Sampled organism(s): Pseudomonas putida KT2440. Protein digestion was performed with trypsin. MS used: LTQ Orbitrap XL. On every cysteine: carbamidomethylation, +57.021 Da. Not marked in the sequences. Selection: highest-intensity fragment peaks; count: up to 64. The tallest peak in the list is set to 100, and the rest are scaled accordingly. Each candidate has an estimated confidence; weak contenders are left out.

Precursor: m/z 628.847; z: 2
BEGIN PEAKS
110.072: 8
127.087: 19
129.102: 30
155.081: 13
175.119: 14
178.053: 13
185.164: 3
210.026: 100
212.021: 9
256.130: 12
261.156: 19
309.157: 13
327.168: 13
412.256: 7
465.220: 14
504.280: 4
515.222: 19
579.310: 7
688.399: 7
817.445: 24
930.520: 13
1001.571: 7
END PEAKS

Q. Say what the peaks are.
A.
261.16 → y2 +NK
504.28 → y4 +KD
688.40 → y6 +AI
817.45 → y7 +E
930.52 → y8 +I
1001.57 → y9 +A
155.08 → b2 +GP
256.13 → b3 +T
327.17 → b4 +A
129.10 → y1-H2O
309.16 → b4-H2O
127.09 → a2

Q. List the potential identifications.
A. GPTAIEAIKDNK [0.99]

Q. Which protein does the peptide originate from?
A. Fumarate hydratase class I (PP_0897, Q88PF3), residues 420 to 431.

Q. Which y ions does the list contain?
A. y2, y4, y6, y7, y8 and y9.

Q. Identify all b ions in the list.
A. b2, b3 and b4.